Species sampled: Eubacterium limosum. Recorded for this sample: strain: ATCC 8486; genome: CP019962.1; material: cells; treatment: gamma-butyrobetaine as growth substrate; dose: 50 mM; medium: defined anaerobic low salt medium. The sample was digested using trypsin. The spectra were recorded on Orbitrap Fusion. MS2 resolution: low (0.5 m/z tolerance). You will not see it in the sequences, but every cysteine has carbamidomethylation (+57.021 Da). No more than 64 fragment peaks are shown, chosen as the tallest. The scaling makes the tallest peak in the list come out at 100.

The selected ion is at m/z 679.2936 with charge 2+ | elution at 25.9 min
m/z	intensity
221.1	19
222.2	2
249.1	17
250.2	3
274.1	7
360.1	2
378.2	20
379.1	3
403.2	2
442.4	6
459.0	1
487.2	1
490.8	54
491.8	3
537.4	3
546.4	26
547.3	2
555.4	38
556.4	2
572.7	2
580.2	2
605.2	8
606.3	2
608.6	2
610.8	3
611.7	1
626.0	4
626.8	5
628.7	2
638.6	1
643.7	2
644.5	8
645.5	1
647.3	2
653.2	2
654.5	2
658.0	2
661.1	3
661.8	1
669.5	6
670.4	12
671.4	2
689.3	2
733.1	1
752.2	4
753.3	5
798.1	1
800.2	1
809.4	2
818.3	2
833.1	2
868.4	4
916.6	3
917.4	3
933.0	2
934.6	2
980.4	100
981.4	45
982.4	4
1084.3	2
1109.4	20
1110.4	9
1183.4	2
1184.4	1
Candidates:
1. TFEPMM[+15.9949]DSEVR (confidence 98%)
Chemical formula: C56H88N14O21S2
Mass error: +2.7 ppm
Matched intensity: 80%
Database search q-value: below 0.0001
From protein: Glycerol kinase (glpK, A0AAC9W3D5)
Protein positions: 467-477
Organism: Eubacterium limosum
Fragment annotation:
m/z 980.4: y8
m/z 490.8: y8++
m/z 981.4: y8 13C
m/z 555.4: y9++
m/z 546.4: y9-H2O++
m/z 378.2: b3
m/z 1109.4: y9
m/z 221.1: a2
m/z 249.1: b2
m/z 670.4: prec-H2O++
m/z 1110.4: y9 13C
m/z 605.2: y5
m/z 274.1: y2
m/z 442.4: y7++
m/z 753.3: b6
m/z 752.2: y6
m/z 868.4: b7
m/z 379.1: b3 13C
m/z 1084.3: b9
m/z 1183.4: b10
m/z 403.2: y3
m/z 1184.4: b10 13C